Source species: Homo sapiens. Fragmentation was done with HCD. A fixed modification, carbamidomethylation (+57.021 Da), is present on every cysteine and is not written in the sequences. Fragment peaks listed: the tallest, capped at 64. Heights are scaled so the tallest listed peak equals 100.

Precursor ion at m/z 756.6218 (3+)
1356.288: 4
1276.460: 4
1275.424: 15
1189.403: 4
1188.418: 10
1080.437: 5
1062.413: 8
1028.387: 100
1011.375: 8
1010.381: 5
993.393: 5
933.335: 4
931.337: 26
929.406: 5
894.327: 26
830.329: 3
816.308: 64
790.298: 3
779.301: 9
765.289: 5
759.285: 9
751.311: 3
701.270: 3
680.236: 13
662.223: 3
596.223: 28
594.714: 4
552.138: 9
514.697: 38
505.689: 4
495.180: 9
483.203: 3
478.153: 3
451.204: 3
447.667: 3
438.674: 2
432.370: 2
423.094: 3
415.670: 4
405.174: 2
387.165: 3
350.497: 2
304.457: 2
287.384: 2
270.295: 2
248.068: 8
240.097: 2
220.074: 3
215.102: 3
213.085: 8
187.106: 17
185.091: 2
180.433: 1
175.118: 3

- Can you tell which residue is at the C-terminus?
  R (arginine).

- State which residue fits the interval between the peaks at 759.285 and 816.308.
  The residue mass of glycine (G) is 57.021, which matches the gap of 57.023.

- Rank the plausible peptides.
  DVKCDM[Oxidation]EVSCPDGYTCCR, probability 99%

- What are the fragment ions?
  1028.387 = y8, 816.308 = y6, 514.697 = y8++, 596.223 = y4, 931.337 = y7, 894.327 = b7, 187.106 = a2, 1188.418 = y9, 552.138 = internal CDM[Oxidation]E, 495.180 = y3, 759.285 = y5, 1011.375 = y8-NH3, 248.068 = internal SC, 213.085 = internal PD, 1062.413 = b9-H2O, 765.289 = b6, 1080.437 = b9, 1010.381 = y8-H2O, 993.393 = b8, 505.689 = y8-H2O++, 594.714 = y9++, 830.329 = b7-CH4SO, 215.102 = b2, 447.667 = b7++, 220.074 = internal SC-CO, 175.118 = y1, 478.153 = y3-NH3, 185.091 = internal PD-CO